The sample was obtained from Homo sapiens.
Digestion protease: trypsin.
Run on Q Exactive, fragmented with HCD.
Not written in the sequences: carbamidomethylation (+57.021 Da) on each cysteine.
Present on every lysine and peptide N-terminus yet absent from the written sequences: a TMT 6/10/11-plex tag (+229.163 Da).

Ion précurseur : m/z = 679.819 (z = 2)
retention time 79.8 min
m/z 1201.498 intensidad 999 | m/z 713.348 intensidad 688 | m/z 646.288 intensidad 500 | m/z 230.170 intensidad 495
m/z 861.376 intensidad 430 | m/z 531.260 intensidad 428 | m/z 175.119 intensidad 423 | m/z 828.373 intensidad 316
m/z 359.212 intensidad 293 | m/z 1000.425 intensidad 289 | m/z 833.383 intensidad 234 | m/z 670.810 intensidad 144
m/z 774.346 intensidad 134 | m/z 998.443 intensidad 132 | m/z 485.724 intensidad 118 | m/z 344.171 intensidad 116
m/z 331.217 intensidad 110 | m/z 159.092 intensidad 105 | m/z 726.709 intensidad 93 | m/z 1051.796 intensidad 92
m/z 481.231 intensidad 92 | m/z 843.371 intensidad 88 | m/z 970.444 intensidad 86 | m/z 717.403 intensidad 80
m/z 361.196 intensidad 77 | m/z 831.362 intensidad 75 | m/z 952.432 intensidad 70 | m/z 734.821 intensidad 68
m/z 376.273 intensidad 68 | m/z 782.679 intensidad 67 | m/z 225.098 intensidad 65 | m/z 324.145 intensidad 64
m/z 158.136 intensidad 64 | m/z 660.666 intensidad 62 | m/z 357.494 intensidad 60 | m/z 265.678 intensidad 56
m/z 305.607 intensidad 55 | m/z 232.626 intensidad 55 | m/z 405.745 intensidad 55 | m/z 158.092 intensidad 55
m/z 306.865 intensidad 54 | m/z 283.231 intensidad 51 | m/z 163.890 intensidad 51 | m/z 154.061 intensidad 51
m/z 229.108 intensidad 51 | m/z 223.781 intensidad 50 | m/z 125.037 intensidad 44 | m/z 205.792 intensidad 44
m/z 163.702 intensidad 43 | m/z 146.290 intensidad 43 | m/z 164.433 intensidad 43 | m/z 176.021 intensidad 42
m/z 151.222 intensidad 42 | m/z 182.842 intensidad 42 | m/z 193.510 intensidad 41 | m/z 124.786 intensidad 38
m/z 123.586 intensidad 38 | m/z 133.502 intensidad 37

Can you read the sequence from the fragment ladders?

For precursor m/z 679.819 and charge 2+: neutral mass 1357.623 Da.

y series | from C-terminus | start H2O + H+ (19.018):
y1 175.119: +156.101 = R
y2 361.196: +186.077 = W
y ion 713.348: +352.152 = a gap of unknown composition
y ion 828.373: +115.025 = D
y ion 1000.425: +172.052 = possibly D + G
From the last y ion to the intact peptide (MH+): 358.21 = E with the terminal +229.16

Stepping through the b ions from the N-terminus, beginning from a proton (1.007):
b1 359.212: +358.205 = E with the terminal +229.16
b3 531.260: +172.048 = possibly D + G
b4 646.288: +115.028 = D
b5 774.346: +128.058 = Q
b6 861.376: +87.030 = S
b7 998.443: +137.067 = H
Going from the last b ion to the whole peptide (MH+ minus water): 342.18 = possibly R + W

These steps get as far as E[172.048]DQSHWR, leaving the gaps open.

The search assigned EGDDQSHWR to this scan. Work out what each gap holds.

172.048: GD, 172.048 by calculation
Calculated mass 1357.621 Da; observed 1357.623 Da.

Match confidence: confident
Interpreted peaks: 158.092 -> y1-NH3, 159.092 -> immonium W, 175.119 -> y1, 225.098 -> SH internal, 230.170 -> whole tag, 324.145 -> HW internal, 331.217 -> a1, 344.171 -> y2-NH3, 359.212 -> b1, 361.196 -> y2, 481.231 -> y3-NH3, 531.260 -> b3, 646.288 -> b4, 670.810 -> precursor-H2O^2+, 713.348 -> y5, 774.346 -> b5, 828.373 -> y6, 833.383 -> a6, 843.371 -> b6-H2O, 861.376 -> b6, 970.444 -> a7, 998.443 -> b7, 1000.425 -> y8